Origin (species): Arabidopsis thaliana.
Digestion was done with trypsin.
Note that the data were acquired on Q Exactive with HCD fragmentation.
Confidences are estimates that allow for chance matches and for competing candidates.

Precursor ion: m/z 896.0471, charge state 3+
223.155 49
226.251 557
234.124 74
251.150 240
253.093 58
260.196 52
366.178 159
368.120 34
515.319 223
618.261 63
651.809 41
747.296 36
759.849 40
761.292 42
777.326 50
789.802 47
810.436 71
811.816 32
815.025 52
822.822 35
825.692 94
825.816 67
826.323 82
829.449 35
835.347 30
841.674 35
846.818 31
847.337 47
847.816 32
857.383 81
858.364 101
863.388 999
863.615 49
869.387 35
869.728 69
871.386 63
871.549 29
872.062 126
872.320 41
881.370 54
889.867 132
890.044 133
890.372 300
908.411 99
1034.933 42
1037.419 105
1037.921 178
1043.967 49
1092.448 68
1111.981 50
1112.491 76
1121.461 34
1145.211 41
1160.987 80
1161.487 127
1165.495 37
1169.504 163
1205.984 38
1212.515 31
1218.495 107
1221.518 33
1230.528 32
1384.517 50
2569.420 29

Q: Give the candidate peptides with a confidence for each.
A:
1. IHDHDSSSSSDSEHEKPES[+79.9663]PSALK	0.99

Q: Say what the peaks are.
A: precursor-H3PO4³⁺ (863.388) | precursor-NH3³⁺ (890.372) | b2 (251.150) | y5 (515.319) | b19-H3PO4²⁺+i (1037.921) | y22-H3PO4²⁺ (1169.504) | b3 (366.178) | precursor-H2O³⁺ (890.044) | b16²⁺ (889.867) | y21²⁺+i (1161.487) | y22²⁺ (1218.495) | b19-H3PO4²⁺ (1037.419) | y8 (908.411) | b15²⁺+i (826.323) | y21²⁺ (1160.987) | y21-H3PO4²⁺+i (1112.491) | y8-H3PO4 (810.436) | y20²⁺ (1092.448) | b15²⁺ (825.816) | b5 (618.261) | HD internal (253.093) | y2 (260.196) | b13 (1384.517) | y21-H3PO4²⁺ (1111.981) | a2 (223.155) | b14²⁺ (761.292) | y19²⁺ (1034.933) | y11²⁺ (651.809) | y13²⁺ (759.849) | DHD internal (368.120) | b23-H3PO4²⁺ (1221.518)

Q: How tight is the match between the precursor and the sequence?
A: A theoretical m/z of 896.0470 puts the error at +0.1 ppm.

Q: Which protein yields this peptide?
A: Reticulon-like protein B6 (RTNLB6, Q6DBN4), residues 23 to 46 (shared; other genes: 2).